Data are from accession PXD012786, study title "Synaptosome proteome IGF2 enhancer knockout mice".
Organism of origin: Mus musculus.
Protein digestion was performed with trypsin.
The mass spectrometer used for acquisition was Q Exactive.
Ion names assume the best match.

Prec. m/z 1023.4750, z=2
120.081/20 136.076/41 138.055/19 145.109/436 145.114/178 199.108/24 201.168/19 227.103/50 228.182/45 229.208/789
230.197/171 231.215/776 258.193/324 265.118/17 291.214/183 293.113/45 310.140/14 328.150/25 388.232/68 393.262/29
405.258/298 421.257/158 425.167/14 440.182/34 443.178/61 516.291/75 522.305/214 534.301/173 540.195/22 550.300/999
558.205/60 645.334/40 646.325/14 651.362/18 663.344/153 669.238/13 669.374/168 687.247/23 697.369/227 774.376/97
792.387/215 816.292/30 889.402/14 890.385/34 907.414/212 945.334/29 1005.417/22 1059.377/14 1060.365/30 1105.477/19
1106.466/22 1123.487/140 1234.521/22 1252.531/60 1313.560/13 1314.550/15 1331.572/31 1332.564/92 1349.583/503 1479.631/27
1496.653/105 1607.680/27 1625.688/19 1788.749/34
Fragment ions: y1 +K[+144.1021] 291.214, y2 +N 405.258, y3 +E 534.301, y4 +E 663.344, y5 +E 792.387, y6 +D 907.414, y8 +TD 1123.487, y9 +E 1252.531, y10 +P 1349.583, y11 +F 1496.653, y12 +E 1625.688, y13 +Y 1788.749, b1 +[+144.1021]-I 258.193, b2 +Y 421.257, b3 +E 550.300, b4 +F 697.369, y2-NH3 388.232, y3-H2O 516.291, y4-H2O 645.334, y5-H2O 774.376, y6-H2O 889.402, y6-NH3 890.385, y7-NH3 1005.417, y8-H2O 1105.477, y8-NH3 1106.466, y9-H2O 1234.521, y10-H2O 1331.572, y10-NH3 1332.564, y11-NH3 1479.631, y12-H2O 1607.680, a1 230.197, a2 393.262, a3 522.305, a4 669.374, int(PE-CO) 199.108, int(PE) 227.103, int(YE-CO) 265.118, int(YE) 293.113, int(PET-H2O) 310.140, int(PET) 328.150, int(YEF) 440.182, int(PETD) 443.178, int(PETDD) 558.205, int(PETDDE) 687.247, imm(F) 120.081, imm(Y) 136.076, whole tag 145.109
Peptide call: [+144.1021]-IYEFPETDDEEENK[+144.1021]
Certainty: 0.99
Mods: an iTRAQ 4-plex tag on the N-terminus and an iTRAQ 4-plex tag on K14; Error: -0.1 ppm; Intensity explained: 74%; Bond coverage: 12 of 13; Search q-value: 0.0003; Precursor neutral mass: 2044.935 Da; Residues the ladder does not order: T7-D8